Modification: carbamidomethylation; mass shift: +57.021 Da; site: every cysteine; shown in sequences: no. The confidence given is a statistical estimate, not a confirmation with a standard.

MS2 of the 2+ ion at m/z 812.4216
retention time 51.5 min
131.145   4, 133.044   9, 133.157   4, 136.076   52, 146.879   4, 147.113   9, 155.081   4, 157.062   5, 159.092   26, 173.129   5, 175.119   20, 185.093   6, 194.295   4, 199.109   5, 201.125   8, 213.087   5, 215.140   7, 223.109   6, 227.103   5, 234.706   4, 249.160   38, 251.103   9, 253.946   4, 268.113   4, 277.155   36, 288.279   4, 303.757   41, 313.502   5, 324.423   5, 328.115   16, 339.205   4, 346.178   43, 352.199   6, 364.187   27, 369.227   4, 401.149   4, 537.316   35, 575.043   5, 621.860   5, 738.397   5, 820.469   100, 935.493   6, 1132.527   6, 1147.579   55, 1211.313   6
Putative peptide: IYSLPDDPSVPAPPR
Posterior probability: 90%
Modifications: none; Formula: C74H114N18O23; Error: -1.1 ppm; Intensity explained: 71%; Cleavages seen: 8 of 14; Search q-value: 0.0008; Protein: Myoferlin (MYOF, A0A9L0RZW6); Position in protein: 1559-1573; Taxon: Equus caballus; Neutral mass: 1622.829 Da
Fragment ions: y8 = 820.469 | y11 = 1147.579 | Y immonium = 136.076 | b3-H2O = 346.178 | a2 = 249.160 | b2 = 277.155 | y5 = 537.316 | b3 = 364.187 | y1 = 175.119 | PDD internal = 328.115 | YS internal = 251.103 | SL internal = 201.125 | YS-CO internal = 223.109 | PS internal = 185.093 | y9 = 935.493 | y3-NH3 = 352.199 | PD internal = 213.087 | SL-CO internal = 173.129 | y3 = 369.227

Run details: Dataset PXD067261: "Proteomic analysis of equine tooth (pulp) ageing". In terms of species, the sample is from Equus caballus. Recorded for this sample: material: dental pulp of cheek tooth; extract: guanidine hydrochloride extract. Enzyme: trypsin. The mass spectrometer was Q Exactive HF.